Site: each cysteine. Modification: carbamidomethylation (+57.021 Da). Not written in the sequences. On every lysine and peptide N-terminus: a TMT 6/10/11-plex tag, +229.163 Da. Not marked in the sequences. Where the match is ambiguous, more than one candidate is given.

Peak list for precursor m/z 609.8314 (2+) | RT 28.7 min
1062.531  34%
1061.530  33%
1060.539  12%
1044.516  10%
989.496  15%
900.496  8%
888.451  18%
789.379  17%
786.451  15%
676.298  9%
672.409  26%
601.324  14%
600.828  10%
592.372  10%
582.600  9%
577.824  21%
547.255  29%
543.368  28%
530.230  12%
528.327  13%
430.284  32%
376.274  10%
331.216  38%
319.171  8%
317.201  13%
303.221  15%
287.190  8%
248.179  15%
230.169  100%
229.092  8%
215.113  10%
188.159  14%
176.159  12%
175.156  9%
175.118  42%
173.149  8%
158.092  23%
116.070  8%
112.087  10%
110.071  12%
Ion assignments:
m/z 175.12: y1 +R
m/z 319.17: y3 +SG
m/z 547.26: y5 +NN
m/z 676.30: y6 +E
m/z 789.38: y7 +L
m/z 888.45: y8 +V
m/z 331.22: b1 +T
m/z 430.28: b2 +V
m/z 543.37: b3 +L
m/z 672.41: b4 +E
m/z 786.45: b5 +N
m/z 900.50: b6 +N
m/z 158.09: y1-NH3
m/z 215.11: y2-NH3
m/z 530.23: y5-NH3
m/z 303.22: a1
m/z 600.83: parent-H2O^2+
m/z 601.32: parent-NH3^2+
m/z 229.09: internal NN
m/z 112.09: immonium R-NH3
m/z 230.17: intact tag
Suggested sequence: TVLENNSGR - very high
PTMs: only the fixed ones; Molecular formula: C47[13C]4H88N15[15N]O18; Monoisotopic mass: 1217.6567 Da; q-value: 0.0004; Taxon: Mus musculus; Neutral mass: 1217.648 Da; Residues the ladder does not order: S7-G8

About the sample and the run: Sample source (organism): Mus musculus. Sample details: material: CD4+ T cell blasts; extract: streptavidin affinity purification; mixed: p110δ-AviTag vs control pull-down, unstimulated vs TCR-stimulated. The peptides come from proteins digested with trypsin. The instrument in this experiment was Q Exactive Plus; ions were fragmented by HCD.